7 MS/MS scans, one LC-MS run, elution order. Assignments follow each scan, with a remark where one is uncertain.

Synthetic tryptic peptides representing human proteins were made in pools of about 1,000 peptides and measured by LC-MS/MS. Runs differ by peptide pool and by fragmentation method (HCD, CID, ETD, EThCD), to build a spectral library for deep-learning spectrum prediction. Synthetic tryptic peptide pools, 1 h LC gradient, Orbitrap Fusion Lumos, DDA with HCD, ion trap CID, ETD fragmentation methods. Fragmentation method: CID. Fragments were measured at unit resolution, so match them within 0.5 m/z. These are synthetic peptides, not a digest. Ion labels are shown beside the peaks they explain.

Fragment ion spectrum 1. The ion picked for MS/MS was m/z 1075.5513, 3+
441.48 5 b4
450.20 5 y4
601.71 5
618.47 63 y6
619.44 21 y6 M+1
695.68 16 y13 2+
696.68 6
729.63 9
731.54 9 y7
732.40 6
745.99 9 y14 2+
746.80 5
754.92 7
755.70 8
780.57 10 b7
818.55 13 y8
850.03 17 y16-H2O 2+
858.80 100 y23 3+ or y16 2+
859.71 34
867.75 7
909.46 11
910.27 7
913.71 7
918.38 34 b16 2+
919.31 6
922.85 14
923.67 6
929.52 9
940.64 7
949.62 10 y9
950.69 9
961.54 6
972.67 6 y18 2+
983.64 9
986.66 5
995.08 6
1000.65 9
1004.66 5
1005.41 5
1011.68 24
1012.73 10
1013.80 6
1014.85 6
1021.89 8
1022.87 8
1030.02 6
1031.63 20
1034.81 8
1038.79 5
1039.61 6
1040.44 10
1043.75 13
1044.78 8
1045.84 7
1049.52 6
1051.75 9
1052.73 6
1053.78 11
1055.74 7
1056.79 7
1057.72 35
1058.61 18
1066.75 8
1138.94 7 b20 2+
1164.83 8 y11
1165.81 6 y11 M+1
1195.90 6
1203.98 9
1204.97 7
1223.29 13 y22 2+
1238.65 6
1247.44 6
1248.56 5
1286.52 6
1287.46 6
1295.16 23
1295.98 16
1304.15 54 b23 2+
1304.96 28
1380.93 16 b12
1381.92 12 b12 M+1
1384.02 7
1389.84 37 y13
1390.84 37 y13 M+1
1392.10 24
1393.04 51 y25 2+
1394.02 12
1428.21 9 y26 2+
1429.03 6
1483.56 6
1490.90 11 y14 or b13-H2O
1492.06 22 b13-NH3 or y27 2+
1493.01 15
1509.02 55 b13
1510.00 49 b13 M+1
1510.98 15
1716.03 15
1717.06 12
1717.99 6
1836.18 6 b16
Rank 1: LQQAPNQPKIYVQPQ[+0.9840]TPQSQMSLPASSEK
How sure: 45%
Other contenders: LQQAPNQPKIYVQ[+0.9840]PQTPQSQMSLPASSEK, probability 35%; LQQAPNQPKIYVQPQTPQSQ[+0.9840]MSLPASSEK, probability 10%; LQQAPNQPKIYVQPQTPQ[+0.9840]SQMSLPASSEK, probability 5%
Too few site-determining ions to place the modification firmly.

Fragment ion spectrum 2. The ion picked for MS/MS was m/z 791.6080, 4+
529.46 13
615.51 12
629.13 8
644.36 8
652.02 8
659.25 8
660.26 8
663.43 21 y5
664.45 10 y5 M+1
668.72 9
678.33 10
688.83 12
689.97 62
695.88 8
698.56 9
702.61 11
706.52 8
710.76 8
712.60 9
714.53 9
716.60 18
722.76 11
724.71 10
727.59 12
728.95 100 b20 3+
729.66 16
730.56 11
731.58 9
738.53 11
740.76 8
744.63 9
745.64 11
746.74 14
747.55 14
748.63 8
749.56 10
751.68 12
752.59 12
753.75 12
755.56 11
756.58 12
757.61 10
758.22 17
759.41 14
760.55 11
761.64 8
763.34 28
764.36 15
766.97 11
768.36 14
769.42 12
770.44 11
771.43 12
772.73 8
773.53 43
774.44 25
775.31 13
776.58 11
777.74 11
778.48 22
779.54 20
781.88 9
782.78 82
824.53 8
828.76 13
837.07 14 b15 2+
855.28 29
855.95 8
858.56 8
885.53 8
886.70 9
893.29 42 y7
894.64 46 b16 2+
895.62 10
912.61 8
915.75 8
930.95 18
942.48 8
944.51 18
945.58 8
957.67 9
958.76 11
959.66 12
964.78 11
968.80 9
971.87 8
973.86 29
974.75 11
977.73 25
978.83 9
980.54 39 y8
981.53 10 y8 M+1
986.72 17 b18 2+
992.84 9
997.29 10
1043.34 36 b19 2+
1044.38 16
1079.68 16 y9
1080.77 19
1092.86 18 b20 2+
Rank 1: HTAPVSPHSTFFDTFDPSLVSTEDEEDR
How sure: 99%
Other contenders: none in contention
Molecular formula: C138H199N35O51
Precursor error: -0.8 ppm
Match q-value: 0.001
Order not fixed by the main ion series: H1-F15, P17-S18, T22-E23, D24-R28

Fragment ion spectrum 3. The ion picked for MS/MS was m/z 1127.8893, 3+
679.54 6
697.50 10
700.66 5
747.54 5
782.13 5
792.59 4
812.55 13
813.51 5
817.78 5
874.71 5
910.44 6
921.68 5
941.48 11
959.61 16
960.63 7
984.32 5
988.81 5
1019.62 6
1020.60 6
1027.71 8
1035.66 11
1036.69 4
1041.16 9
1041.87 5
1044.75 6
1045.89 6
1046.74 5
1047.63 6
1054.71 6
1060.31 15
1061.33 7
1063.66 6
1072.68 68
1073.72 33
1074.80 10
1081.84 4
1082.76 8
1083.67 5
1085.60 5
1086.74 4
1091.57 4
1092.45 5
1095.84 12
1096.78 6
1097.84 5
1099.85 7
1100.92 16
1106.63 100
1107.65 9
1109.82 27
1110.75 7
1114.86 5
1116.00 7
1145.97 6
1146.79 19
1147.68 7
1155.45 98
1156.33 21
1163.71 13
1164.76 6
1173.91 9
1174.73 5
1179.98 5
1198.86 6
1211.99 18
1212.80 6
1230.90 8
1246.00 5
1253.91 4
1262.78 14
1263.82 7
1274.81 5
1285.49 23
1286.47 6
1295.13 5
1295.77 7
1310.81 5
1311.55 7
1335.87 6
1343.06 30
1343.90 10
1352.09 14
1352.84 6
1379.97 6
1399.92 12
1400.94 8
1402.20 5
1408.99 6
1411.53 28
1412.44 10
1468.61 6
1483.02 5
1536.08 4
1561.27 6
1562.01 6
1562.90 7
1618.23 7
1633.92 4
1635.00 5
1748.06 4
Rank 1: no confident match

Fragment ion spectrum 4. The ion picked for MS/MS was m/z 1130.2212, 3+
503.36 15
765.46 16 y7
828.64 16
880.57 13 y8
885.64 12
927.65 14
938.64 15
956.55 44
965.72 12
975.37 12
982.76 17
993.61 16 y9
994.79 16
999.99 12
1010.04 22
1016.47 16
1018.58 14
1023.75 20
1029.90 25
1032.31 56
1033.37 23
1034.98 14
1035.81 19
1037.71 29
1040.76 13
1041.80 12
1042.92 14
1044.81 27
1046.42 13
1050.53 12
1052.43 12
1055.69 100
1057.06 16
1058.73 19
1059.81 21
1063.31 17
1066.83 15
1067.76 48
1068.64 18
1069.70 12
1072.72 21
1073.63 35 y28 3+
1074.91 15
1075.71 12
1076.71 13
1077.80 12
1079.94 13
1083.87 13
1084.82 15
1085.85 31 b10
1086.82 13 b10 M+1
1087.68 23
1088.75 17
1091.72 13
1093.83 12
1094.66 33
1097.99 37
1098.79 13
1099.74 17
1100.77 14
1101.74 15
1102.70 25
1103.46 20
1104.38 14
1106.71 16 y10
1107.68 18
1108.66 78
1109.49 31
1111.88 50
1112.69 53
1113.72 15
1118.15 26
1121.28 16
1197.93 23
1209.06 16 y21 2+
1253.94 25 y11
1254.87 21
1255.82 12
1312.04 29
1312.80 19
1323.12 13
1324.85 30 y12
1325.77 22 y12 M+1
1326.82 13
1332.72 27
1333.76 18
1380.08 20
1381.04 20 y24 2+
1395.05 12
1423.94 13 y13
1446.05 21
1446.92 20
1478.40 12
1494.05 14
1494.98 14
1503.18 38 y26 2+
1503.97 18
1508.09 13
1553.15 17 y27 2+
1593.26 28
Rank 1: GILVNMDN[+0.9840]NIIQHYSNHVAFLLDM[+15.9949]GELDGK as its M+1 isotope
How sure: 25%
Other contenders: GILVNMDNNIIQHYSN[+0.9840]HVAFLLDM[+15.9949]GELDGK as its M+1 isotope, probability 25%; GILVNMDNN[+0.9840]IIQHYSNHVAFLLDM[+15.9949]GELDGK as its M+1 isotope, probability 20%; GILVN[+0.9840]MDNNIIQHYSNHVAFLLDM[+15.9949]GELDGK as its M+1 isotope, probability 10%

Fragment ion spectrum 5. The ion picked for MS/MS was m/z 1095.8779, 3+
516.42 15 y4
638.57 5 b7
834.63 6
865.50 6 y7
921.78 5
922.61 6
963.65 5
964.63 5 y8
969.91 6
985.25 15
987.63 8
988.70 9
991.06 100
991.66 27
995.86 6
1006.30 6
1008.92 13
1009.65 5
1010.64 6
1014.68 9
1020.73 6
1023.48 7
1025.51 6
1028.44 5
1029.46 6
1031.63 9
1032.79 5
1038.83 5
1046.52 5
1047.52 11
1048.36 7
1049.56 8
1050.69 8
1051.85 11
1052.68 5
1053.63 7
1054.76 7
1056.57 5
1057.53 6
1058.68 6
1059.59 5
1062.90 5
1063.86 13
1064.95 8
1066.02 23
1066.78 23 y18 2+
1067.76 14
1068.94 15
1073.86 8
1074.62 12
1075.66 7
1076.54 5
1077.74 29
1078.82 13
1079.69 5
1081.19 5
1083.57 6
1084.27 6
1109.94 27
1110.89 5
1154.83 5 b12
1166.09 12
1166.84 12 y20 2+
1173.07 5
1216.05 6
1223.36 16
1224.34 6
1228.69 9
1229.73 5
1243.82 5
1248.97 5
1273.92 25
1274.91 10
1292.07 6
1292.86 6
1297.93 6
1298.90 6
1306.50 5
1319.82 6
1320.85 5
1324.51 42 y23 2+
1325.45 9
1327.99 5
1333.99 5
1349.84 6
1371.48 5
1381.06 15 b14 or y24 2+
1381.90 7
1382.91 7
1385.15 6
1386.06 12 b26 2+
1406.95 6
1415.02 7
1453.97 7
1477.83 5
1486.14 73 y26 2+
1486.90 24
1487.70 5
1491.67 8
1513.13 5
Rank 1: GSGIPLLTTNLSPQ[+0.9840]C[+57.0215]LSLLHAM[+15.9949]VAYDPDER
How sure: 50%
Other contenders: GSGIPLLTTN[+0.9840]LSPQC[+57.0215]LSLLHAM[+15.9949]VAYDPDER, probability 5%; GSGIPLLTTNLSPQC[+57.0215]LSLLHAM[+15.9949]VAYDPDER as its M+1 isotope, probability 5%

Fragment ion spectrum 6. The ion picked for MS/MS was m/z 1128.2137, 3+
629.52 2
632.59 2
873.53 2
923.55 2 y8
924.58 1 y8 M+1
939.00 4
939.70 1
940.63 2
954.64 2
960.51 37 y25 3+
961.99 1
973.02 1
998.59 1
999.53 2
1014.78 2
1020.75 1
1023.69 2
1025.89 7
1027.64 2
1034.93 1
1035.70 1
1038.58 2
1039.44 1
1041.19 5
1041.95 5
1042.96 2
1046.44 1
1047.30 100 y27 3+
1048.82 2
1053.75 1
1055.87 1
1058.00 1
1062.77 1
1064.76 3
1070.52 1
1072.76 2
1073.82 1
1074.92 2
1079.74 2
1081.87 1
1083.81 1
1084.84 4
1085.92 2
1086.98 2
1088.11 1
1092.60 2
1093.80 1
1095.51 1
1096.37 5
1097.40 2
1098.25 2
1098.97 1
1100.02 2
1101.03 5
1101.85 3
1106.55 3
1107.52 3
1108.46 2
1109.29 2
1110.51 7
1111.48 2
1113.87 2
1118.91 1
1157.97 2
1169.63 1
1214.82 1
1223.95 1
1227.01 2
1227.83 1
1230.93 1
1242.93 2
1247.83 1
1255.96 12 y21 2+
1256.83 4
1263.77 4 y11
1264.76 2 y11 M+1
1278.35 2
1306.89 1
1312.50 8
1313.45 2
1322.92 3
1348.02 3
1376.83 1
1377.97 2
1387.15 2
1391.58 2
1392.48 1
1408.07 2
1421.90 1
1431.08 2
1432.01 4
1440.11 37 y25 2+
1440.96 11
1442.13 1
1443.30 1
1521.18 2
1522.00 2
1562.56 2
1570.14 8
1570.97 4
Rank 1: MLPYPSALGDQYWEEILLPKN[+0.9840]GENVETM[+15.9949]K
How sure: 80%
Other contenders: MLPYPSALGDQYWEEILLPKNGEN[+0.9840]VETM[+15.9949]K, probability 20%
Too few site-determining ions to place the modification firmly.

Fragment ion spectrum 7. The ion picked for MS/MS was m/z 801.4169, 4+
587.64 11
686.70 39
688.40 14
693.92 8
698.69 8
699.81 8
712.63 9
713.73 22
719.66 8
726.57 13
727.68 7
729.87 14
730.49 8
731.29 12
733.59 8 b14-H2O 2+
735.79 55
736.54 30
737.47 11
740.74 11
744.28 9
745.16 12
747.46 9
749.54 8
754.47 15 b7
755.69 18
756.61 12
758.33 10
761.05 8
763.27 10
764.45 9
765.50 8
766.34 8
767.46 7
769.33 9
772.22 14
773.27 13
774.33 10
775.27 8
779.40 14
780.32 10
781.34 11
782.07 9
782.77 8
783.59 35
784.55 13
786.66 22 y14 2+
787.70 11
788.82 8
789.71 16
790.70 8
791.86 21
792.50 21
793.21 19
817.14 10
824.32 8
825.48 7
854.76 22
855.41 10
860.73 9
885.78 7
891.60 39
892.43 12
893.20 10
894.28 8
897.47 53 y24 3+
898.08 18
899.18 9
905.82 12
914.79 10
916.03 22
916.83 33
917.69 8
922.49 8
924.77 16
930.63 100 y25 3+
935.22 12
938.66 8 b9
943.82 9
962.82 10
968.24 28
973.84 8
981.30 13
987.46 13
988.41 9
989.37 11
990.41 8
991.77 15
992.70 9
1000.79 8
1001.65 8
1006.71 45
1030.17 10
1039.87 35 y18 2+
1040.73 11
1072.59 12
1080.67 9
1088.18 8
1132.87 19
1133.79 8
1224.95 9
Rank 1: ANDLVQLAISVTEEM[+15.9949]LPIHQDELLAHTGK as its M+1 isotope
How sure: 80%
Other contenders: ANDLVQLAISVTEEM[+15.9949]LPIHQ[+0.9840]DELLAHTGK, probability 5%